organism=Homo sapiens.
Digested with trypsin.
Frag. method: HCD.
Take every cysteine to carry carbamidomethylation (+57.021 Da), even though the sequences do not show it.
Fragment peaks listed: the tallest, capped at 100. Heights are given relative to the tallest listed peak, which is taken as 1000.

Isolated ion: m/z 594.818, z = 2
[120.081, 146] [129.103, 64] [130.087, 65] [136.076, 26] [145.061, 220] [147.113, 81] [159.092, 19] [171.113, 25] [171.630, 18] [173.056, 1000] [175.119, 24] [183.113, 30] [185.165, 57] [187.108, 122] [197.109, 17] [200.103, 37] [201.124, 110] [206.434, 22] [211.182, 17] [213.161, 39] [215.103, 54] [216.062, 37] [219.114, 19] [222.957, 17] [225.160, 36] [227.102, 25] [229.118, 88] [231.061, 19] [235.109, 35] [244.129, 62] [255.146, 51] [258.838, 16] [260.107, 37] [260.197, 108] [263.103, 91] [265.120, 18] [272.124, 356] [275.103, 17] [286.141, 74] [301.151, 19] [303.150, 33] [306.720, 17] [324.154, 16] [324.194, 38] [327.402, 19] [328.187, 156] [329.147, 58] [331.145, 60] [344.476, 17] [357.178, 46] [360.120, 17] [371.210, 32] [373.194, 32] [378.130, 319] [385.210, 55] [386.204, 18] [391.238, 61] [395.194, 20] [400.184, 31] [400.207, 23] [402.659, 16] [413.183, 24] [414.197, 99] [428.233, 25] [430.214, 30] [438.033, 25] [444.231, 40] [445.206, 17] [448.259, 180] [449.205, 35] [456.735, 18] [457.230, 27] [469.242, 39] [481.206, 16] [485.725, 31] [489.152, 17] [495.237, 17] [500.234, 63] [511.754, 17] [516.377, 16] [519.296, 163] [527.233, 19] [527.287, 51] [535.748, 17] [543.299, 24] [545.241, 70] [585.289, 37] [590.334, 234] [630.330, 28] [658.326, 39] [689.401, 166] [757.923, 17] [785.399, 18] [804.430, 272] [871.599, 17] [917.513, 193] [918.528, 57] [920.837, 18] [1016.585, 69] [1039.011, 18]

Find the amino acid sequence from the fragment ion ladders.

The 2+ precursor at m/z 594.818 corresponds to a neutral mass of 1187.621 Da.

y-ion series, C-terminus onward, starting at 19.018 (water plus a proton):
y1 147.113: +128.095 = K
y2 260.197: +113.084 = L/I
y3 391.238: +131.041 = M
y4 448.259: +57.021 = G
y5 519.296: +71.037 = A
y6 590.334: +71.038 = A
y7 689.401: +99.067 = V
y8 804.430: +115.029 = D
y9 917.513: +113.083 = L/I
y10 1016.585: +99.072 = V
From: last y ion; to: whole peptide (MH+); difference: 172.04 = perhaps D + G (order unknown)

For the b series, read from the N-terminus and start from a proton (1.007):
b? 173.056: +172.049 = perhaps D + G (order unknown)
b? 272.124: +99.068 = V
b? 385.210: +113.086 = L/I
b? 500.234: +115.024 = D

From these steps alone: [172.049]VLDVAAGMLK. Leu and Ile weigh the same, so both are written L.

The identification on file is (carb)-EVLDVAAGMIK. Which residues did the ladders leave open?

Gap 172.049 -> (carb)-E (172.048)
Whole peptide: calculated 1187.622 Da, measured 1187.621.

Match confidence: 99%
Peak identities: 147.11 [y(1)], 260.20 [y(2)], 391.24 [y(3)], 448.26 [y(4)], 519.30 [y(5)], 590.33 [y(6)], 689.40 [y(7)], 804.43 [y(8)], 917.51 [y(9)], 1016.59 [y(10)], 173.06 [b(1)], 272.12 [b(2)], 385.21 [b(3)], 500.23 [b(4)], 129.10 [y(1)-H2O], 130.09 [y(1)-NH3], 145.06 [a(1)], 244.13 [a(2)], 171.11 [int. VA], 185.17 [int. VL-CO], 187.11 [int. DV-CO], 200.10 [int. AAG], 201.12 [int. LD-CO], 213.16 [int. VL], 215.10 [int. DV], 229.12 [int. LD], 260.11 [int. AGM], 286.14 [int. DVA], 328.19 [int. VLD], 331.15 [int. AAGM], 357.18 [int. DVAA]